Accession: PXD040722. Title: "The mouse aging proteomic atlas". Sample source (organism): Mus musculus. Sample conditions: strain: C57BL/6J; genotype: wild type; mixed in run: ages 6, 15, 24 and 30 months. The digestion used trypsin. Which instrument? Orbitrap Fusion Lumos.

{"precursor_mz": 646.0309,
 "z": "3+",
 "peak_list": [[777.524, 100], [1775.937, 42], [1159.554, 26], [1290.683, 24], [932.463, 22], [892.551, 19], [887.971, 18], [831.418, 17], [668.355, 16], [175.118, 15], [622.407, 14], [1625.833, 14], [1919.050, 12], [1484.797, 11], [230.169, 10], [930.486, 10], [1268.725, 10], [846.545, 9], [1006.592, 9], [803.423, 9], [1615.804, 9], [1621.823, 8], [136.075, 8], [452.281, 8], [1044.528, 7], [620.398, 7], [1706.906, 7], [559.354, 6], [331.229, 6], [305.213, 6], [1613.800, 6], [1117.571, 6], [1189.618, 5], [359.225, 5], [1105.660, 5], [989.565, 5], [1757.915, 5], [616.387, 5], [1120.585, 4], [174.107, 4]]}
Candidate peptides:
* [+304.2071]-FSEYVNN[+0.9840]GLK[+304.2071]R (high)
Mods: a TMTpro tag on the N-terminus, deamidation on N7 and a TMTpro tag on K10
Elemental formula: C75[13C]14H140N18[15N]4O25
Share of listed intensity explained: 53%
Bonds covered: 7 of 10
Neutral mass: 1935.071 Da
Stretches of unproven order: S2-E3, G8-K10
Annotated peaks:
- Y immonium, 136.075
- y1, 175.118
- tag ion, 305.213
- b1, 452.281
- b3, 668.355
- y4, 777.524
- a4, 803.423
- b4, 831.418
- y5, 892.551
- b5, 930.486
- y6-NH3, 989.565
- y6, 1006.592
- b6, 1044.528
- y7, 1105.660
- b7, 1159.554
- y8, 1268.725
- y10, 1484.797